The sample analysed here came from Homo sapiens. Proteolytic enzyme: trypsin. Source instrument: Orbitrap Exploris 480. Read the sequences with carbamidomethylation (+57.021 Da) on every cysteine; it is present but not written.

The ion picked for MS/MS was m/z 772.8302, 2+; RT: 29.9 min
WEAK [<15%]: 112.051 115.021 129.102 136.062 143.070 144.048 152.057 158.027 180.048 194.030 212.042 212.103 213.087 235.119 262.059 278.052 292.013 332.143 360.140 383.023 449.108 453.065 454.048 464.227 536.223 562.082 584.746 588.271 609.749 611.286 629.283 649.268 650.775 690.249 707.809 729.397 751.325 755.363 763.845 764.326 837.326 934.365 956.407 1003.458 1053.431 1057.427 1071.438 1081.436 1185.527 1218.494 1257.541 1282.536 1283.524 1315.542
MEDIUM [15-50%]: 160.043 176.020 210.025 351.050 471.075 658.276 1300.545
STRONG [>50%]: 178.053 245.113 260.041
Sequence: (+43.01)-SVPHFSDEDKDPE
Confidence: fair, 80%
Other candidates: none
Peak annotations: {"y2": 245.113, "y3": 360.140, "y8": 934.365, "y9": 1081.436, "y10": 1218.494, "y10^2+": 609.749, "y11": 1315.542, "y11^2+": 658.276, "y12^2+": 707.809, "b4": 464.227, "b9": 1057.427, "b10": 1185.527, "b11": 1300.545, "b11^2+": 650.775, "y11-18^2+": 649.268, "b2-18": 212.103, "b10-17^2+": 584.746, "b11-18": 1282.536, "b11-17": 1283.524}